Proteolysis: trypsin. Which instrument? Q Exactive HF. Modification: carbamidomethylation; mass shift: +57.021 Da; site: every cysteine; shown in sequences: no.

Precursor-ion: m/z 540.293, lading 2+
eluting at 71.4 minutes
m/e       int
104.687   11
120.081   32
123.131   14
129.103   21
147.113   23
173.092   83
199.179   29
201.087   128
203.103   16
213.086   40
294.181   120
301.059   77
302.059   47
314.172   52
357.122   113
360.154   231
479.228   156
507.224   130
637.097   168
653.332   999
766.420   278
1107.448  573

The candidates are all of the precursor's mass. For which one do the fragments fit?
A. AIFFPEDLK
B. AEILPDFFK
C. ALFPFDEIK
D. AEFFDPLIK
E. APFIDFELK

Candidate B.

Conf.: near certain
Peak identities:
120.081	immonium F
129.103	y1-H2O
147.113	y1
173.092	a2
201.087	b2
213.086	internal PD
294.181	y2
314.172	b3
360.154	internal PDF
507.224	internal PDFF
653.332	y5
766.420	y6